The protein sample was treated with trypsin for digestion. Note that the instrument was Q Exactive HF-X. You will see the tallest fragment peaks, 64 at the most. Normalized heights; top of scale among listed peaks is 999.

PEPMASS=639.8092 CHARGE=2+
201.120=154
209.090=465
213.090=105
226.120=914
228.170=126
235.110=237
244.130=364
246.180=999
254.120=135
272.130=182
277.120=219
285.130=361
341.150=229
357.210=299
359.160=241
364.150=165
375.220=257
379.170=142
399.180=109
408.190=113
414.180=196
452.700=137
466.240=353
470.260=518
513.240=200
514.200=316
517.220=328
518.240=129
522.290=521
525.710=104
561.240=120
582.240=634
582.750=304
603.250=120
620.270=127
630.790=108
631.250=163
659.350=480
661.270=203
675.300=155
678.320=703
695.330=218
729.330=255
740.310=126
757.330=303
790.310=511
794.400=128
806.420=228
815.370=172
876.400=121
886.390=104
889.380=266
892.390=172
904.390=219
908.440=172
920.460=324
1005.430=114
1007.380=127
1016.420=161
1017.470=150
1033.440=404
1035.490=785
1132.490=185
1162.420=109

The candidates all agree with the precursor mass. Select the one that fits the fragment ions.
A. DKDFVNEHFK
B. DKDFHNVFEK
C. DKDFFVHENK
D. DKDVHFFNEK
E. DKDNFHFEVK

Choice E, DKDNFHFEVK. Match counts for b and y ions: 6 for A, 9 for B, 6 for C, 6 for D and 18 for E.

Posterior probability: 99%
Matched peaks: 246.18 -> y2; 375.22 -> y3; 522.29 -> y4; 659.35 -> y5; 806.42 -> y6; 920.46 -> y7; 1035.49 -> y8; 518.24 -> y8(2+); 244.13 -> b2; 359.16 -> b3; 620.27 -> b5; 757.33 -> b6; 379.17 -> b6(2+); 904.39 -> b7; 452.70 -> b7(2+); 1033.44 -> b8; 517.22 -> b8(2+); 1132.49 -> b9; 228.17 -> y2-H2O; 357.21 -> y3-H2O; 1017.47 -> y8-H2O; 226.12 -> b2-H2O; 341.15 -> b3-H2O; 603.25 -> b5-NH3; 740.31 -> b6-NH3; 886.39 -> b7-H2O; 1016.42 -> b8-NH3; 729.33 -> a6; 876.40 -> a7; 277.12 -> int. FE; 399.18 -> int. NFH; 514.20 -> int. DNFH